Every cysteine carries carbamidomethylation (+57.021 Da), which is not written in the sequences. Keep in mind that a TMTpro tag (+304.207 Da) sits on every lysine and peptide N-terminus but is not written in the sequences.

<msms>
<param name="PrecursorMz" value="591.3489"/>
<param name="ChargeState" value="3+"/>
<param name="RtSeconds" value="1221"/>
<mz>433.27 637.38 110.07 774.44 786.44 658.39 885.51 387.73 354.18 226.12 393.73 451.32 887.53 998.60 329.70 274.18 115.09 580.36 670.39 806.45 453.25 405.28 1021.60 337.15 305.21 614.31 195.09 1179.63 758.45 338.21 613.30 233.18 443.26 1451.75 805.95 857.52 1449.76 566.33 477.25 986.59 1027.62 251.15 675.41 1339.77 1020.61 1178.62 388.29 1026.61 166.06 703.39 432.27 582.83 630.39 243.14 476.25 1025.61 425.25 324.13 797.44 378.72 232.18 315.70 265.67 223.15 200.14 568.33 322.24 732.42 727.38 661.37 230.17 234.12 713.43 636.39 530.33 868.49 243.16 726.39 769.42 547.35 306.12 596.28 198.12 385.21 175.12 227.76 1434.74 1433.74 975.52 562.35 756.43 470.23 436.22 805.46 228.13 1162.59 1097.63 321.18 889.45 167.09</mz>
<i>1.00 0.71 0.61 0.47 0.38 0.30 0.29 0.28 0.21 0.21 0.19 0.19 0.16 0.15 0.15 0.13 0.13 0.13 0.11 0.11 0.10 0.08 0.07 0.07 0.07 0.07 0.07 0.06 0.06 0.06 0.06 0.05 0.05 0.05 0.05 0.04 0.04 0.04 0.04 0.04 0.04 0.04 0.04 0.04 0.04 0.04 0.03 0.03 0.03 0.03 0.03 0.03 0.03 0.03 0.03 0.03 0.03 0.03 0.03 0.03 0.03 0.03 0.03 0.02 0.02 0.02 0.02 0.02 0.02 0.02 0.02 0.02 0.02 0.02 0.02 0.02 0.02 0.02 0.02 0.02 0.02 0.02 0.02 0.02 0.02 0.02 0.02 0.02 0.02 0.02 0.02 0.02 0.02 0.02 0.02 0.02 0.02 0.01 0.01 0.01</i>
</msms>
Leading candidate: QPQQVIHGEK
Reliability: very strong
Precursor error: +0.6 ppm | Cleavages seen: 9 of 9 | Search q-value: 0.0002 | Organism: Homo sapiens | Order not shown by the fragments: none
Marked peaks: 433.27 b(1) | 637.38 y(3) | 110.07 Imm-H | 774.44 y(4) | 786.44 b(4) | 658.39 b(3) | 885.51 b(5) | 387.73 y(4)^2 | 354.18 internal-PQQ | 226.12 internal-PQ | 451.32 y(1) | 887.53 y(5) | 998.60 b(6) | 580.36 y(2) | 670.39 y(9)^2 | 453.25 internal-PQQV | 405.28 a(1) | 305.21 cleaved tag | 195.09 internal-HG | 758.45 a(4) | 857.52 a(5) | 566.33 internal-PQQVI | 986.59 y(6) | 251.15 internal-IH | 1339.77 y(9) | 703.39 internal-PQQVIH | 630.39 a(3) | 324.13 internal-HGE | 378.72 y(4)-H2O^2 | 223.15 internal-IH-CO | 200.14 internal-QV-CO | 568.33 b(7)^2 | 661.37 b(9)^2 | 530.33 b(2) | 868.49 b(5)-NH3 | 769.42 b(4)-NH3 | 306.12 internal-HGE-H2O | 198.12 internal-PQ-CO | 562.35 y(2)-H2O | 756.43 y(4)-H2O | 228.13 internal-QV | 1097.63 y(7)-NH3 | 167.09 internal-HG-CO

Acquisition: Species of origin: Homo sapiens. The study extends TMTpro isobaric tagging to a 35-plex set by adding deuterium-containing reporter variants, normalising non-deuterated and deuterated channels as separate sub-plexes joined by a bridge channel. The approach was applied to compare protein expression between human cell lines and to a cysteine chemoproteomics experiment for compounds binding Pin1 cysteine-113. The sample: material: cells. Digest: trypsin. Fragmentation = HCD.